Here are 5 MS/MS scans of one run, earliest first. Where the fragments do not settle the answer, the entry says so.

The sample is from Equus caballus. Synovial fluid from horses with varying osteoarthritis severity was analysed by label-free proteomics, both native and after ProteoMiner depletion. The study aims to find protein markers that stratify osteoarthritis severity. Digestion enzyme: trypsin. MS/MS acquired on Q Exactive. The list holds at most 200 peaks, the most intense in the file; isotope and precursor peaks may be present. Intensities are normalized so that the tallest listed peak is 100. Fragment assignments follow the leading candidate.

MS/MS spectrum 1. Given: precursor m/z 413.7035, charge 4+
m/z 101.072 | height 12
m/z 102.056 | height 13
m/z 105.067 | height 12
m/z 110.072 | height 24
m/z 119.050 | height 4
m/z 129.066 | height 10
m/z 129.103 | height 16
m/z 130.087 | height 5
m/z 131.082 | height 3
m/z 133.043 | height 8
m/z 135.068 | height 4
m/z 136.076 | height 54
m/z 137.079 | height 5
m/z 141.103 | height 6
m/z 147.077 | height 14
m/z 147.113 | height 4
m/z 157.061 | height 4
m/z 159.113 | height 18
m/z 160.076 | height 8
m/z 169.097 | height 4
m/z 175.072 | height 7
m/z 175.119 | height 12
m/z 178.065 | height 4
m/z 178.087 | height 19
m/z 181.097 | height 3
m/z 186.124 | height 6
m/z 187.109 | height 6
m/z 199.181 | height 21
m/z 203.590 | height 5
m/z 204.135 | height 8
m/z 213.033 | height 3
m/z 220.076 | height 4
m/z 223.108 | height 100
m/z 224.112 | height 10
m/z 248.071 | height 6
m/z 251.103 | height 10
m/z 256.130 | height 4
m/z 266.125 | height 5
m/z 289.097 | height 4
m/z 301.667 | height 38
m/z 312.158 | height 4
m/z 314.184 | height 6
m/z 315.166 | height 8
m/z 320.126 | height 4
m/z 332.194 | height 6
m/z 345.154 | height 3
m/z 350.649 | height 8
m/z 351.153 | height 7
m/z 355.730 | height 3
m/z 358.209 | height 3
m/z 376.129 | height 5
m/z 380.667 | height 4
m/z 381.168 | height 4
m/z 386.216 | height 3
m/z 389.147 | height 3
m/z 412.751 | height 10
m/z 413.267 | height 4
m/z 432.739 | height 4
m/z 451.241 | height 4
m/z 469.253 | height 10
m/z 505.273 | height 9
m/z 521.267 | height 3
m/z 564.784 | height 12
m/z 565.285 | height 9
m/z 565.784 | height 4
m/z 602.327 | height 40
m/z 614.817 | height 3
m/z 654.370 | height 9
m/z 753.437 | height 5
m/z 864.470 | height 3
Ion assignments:
101.072	immonium Q
110.072	immonium H
129.103	y1-H2O
130.087	y1-NH3
133.043	immonium C(cam)
136.076	immonium Y
137.079	immonium Y 13C
147.077	internal SS-CO
147.113	y1
157.061	internal SS-H2O
175.072	internal SS
186.124	y2-H2O
187.109	y2-NH3
204.135	y2
220.076	internal SC(cam)-CO
223.108	a2
224.112	a2 13C
248.071	internal SC(cam)
251.103	b2
266.125	internal HQ
289.097	internal C(cam)Q
314.184	y3-H2O
315.166	y3-NH3
320.126	b3-H2O
332.194	y3
376.129	internal SC(cam)Q
432.739	y7-NH3²⁺
451.241	y4-H2O
469.253	y4
521.267	y8²⁺
564.784	y9²⁺
565.285	y9²⁺ 13C
565.784	y9²⁺ 13C2
654.370	y5
753.437	y6
864.470	y7-NH3
Ranking: {"SYSSVSC(cam)QVK(cam)HQGK": "fair"}

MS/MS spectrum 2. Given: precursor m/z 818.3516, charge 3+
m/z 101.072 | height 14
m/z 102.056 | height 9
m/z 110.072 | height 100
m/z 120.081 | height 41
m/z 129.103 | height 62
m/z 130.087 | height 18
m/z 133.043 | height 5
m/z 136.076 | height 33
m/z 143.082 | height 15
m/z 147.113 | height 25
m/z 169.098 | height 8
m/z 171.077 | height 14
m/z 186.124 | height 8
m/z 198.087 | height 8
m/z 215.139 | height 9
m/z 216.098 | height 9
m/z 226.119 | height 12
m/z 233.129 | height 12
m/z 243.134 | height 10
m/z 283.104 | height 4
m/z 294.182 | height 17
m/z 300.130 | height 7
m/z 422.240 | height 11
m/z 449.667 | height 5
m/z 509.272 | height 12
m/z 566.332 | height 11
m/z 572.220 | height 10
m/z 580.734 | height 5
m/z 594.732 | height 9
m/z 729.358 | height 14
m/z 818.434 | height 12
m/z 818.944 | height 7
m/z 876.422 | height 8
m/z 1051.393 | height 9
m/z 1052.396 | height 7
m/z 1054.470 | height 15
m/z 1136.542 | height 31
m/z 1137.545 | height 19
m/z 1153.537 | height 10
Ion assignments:
102.056	immonium E
110.072	immonium H
120.081	immonium F
129.103	y1-H2O
130.087	y1-NH3
133.043	immonium C(cam)
136.076	immonium Y
147.113	y1
198.087	b2-H2O
216.098	b2
294.182	y2
422.240	y4
509.272	y5
594.732	b10²⁺
729.358	y7
876.422	y8
1051.393	b9
1052.396	b9 13C
1136.542	y10
1137.545	y10 13C
Ranking: {"(cam)-GTDKC(cam)AC(cam)SNHEPYFGYSGAFK": "fair"}

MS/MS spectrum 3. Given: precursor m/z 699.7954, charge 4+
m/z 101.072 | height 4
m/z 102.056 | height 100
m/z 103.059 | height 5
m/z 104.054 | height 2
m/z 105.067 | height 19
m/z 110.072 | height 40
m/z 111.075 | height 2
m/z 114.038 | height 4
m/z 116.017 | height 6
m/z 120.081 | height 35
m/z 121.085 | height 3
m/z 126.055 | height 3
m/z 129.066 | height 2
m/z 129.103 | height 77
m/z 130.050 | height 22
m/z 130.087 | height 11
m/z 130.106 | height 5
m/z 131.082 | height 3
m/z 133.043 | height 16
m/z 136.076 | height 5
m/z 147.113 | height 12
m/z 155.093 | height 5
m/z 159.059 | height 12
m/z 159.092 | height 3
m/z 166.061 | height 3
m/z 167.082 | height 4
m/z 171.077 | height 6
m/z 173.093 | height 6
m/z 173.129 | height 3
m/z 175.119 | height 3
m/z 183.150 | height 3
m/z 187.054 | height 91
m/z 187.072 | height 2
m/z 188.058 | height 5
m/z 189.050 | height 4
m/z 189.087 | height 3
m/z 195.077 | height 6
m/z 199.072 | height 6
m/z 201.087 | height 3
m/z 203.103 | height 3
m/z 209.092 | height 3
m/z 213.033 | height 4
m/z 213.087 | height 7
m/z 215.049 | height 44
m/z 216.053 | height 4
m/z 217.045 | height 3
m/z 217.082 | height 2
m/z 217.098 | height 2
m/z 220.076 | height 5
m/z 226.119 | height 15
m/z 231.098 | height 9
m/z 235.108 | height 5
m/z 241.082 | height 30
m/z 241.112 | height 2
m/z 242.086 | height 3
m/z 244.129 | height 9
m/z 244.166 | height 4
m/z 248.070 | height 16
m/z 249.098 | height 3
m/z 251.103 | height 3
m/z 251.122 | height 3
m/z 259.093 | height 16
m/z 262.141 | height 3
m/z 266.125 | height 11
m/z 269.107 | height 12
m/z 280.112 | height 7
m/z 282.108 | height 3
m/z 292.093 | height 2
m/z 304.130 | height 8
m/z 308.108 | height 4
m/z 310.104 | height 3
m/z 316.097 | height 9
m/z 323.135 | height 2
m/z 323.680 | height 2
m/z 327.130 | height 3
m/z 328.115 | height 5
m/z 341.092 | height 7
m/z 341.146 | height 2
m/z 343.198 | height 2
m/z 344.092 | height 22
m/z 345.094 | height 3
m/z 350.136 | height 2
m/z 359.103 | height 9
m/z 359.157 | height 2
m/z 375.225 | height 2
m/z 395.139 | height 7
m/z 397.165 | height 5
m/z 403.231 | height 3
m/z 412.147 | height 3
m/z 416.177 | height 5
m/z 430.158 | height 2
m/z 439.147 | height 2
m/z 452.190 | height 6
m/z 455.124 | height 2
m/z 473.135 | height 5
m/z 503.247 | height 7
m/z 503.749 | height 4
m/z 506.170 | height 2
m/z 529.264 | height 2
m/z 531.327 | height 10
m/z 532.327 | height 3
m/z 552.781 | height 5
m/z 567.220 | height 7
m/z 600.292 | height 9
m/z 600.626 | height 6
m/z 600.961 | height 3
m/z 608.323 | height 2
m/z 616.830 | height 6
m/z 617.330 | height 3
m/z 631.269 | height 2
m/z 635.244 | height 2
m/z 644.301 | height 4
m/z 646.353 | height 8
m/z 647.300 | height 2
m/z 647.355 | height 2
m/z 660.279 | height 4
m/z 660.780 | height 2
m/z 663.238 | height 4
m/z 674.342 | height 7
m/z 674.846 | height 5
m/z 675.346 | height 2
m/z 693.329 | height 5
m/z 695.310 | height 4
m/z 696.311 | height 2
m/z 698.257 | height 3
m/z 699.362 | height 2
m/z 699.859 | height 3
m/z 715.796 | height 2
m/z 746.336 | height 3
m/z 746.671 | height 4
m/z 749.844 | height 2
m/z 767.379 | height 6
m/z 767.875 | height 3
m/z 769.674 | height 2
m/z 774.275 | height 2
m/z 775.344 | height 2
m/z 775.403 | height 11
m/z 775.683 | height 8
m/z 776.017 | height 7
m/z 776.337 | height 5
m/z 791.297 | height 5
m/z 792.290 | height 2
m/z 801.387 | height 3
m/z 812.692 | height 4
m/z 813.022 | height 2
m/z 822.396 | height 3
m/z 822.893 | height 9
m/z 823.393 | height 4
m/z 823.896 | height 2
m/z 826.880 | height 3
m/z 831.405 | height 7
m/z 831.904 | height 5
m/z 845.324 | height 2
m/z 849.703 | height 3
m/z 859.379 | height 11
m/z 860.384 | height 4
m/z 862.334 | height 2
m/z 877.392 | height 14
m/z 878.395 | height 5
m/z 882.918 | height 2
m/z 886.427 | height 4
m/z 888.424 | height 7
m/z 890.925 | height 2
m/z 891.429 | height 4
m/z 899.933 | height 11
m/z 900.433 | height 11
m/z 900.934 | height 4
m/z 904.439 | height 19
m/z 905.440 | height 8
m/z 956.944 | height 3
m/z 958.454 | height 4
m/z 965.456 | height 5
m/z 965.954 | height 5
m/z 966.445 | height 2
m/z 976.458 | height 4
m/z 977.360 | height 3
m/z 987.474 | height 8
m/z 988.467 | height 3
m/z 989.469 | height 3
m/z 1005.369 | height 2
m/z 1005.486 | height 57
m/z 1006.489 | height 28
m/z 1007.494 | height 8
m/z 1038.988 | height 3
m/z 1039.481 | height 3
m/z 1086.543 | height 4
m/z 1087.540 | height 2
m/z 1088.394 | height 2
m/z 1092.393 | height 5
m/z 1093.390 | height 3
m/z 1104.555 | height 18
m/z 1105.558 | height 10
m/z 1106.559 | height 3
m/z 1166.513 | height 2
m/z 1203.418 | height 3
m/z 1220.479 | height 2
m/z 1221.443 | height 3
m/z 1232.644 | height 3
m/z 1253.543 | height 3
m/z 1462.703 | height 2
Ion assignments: no assignments
Ranking: not identified

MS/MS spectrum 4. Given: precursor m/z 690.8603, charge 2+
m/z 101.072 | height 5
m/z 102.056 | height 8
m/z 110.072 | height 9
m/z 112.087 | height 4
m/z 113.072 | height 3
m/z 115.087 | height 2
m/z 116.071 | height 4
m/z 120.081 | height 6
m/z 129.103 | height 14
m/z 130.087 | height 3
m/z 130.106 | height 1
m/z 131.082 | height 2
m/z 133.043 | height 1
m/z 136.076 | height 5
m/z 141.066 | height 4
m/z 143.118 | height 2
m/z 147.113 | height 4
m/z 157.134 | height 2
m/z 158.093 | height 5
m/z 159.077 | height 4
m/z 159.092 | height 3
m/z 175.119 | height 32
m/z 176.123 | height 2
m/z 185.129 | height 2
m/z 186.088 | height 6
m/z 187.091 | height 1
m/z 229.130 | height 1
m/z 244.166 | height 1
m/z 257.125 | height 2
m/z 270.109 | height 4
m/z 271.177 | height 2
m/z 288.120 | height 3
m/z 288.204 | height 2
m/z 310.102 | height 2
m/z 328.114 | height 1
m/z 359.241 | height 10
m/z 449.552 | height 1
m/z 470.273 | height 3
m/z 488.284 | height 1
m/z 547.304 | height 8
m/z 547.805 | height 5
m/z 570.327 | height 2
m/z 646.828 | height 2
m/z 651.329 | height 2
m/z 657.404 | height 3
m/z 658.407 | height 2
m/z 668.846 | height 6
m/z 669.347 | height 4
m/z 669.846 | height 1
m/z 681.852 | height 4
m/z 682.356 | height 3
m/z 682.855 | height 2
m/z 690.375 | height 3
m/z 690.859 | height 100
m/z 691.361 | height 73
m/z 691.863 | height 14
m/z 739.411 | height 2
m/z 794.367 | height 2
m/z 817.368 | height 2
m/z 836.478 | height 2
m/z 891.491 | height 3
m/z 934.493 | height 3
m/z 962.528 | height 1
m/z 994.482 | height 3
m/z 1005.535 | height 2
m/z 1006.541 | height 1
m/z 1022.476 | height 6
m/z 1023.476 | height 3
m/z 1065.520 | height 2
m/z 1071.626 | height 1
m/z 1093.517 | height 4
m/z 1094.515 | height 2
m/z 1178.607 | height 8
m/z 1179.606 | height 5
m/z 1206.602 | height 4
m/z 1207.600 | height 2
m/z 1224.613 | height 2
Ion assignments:
102.056	immonium E
112.087	immonium R-NH3
131.082	a2
141.066	b2-H2O
158.093	y1-NH3
159.077	b2
175.119	y1
176.123	y1 13C
271.177	y2-NH3
288.204	y2
310.102	b3
359.241	y3
470.273	y4-H2O
488.284	y4
570.327	y5-NH3
681.852	p-H2O²⁺
682.356	p-H2O²⁺ 13C
682.855	p-H2O²⁺ 13C2
690.859	p²⁺
691.361	p²⁺ 13C
691.863	p²⁺ 13C2
794.367	b9
994.482	a11
1022.476	b11
1023.476	b11 13C
1065.520	a12
1071.626	y11
1093.517	b12
1094.515	b12 13C
1178.607	a13
1179.606	a13 13C
1206.602	b13
1207.600	b13 13C
Ranking: {"GTEAAGATIVEAIR with a sodium ion in place of a proton (+21.982 Da) (unlocalised)": "good"}
Taxon: Equus caballus

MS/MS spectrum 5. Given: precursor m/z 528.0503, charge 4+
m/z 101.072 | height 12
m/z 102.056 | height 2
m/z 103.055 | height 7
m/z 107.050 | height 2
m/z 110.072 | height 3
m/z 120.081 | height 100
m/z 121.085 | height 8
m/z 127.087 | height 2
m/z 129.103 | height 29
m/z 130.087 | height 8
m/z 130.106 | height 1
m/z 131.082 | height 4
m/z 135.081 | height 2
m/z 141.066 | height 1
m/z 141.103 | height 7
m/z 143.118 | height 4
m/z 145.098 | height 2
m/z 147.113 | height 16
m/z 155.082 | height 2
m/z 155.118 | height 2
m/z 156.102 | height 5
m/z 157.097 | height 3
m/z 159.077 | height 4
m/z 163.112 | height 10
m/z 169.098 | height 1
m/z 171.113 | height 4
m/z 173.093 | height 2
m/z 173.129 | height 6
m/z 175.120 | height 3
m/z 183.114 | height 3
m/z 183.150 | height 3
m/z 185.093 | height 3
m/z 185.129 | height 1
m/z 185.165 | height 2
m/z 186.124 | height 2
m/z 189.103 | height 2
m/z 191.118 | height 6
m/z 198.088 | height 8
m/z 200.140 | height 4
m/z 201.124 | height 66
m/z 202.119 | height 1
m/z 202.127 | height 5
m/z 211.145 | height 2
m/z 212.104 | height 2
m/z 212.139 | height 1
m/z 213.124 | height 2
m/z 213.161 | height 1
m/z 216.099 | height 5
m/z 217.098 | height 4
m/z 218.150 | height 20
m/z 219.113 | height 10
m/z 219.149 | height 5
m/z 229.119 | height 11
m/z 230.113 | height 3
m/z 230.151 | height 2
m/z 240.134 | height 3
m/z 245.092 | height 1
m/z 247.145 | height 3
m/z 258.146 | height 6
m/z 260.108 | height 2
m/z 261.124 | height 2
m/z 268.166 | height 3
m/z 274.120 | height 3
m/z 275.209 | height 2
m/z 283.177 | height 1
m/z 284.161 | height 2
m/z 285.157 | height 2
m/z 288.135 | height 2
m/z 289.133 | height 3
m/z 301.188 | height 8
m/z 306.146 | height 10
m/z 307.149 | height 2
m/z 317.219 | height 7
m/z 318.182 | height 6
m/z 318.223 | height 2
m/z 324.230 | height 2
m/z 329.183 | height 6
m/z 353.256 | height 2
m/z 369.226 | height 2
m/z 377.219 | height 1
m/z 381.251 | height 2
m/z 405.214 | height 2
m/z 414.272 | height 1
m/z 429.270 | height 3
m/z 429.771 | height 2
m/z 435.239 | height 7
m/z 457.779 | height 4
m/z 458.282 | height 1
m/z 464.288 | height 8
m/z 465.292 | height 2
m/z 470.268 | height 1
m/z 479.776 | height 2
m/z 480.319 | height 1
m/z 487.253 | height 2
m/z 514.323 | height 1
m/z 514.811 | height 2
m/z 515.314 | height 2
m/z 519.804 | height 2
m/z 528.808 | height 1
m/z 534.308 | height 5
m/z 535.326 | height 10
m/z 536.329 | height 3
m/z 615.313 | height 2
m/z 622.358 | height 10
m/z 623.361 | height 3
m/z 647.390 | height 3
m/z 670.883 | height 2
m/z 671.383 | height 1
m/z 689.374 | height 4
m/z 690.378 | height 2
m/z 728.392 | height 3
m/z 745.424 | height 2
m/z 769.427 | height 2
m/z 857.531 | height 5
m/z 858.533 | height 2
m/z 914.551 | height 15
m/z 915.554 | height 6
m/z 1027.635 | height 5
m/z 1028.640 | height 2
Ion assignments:
101.072	a1
102.056	immonium E
120.081	immonium F
121.085	immonium F 13C
129.103	y1-H2O
130.087	y1-NH3
130.106	y1-H2O 13C
131.082	internal SA-CO
141.066	internal SA-H2O
143.118	internal LG-CO
147.113	y1
159.077	internal SA
171.113	internal LG
185.165	internal VL-CO
191.118	internal AF-CO
200.140	y2-H2O
201.124	y2-NH3
202.119	a2
202.127	y2-NH3 13C
212.104	b2-H2O
212.139	internal TK-H2O
213.161	internal VL
218.150	y2
219.113	internal AF
219.149	internal FV-CO
230.113	b2
230.151	internal TK
240.134	internal KE-H2O
247.145	internal FV
258.146	internal KE
268.166	y5²⁺
285.157	internal LGN
288.135	internal FSA-H2O
306.146	internal FSA
307.149	internal FSA 13C
317.219	y3
318.182	internal AFV
318.223	y3 13C
405.214	internal SAFV
464.288	y4
465.292	y4 13C
470.268	b8-H2O²⁺
487.253	b4
519.804	b9-H2O²⁺
535.326	y5
536.329	y5 13C
615.313	b5
622.358	y6
623.361	y6 13C
670.883	b12²⁺
671.383	b12²⁺ 13C
728.392	b6
769.427	y7
Ranking: {"(cam)-ATKEQLKTVLGNFSAFVAK": "tentative", "ATKE(cam)QLKTVLGNFSAFVAK": "speculative"}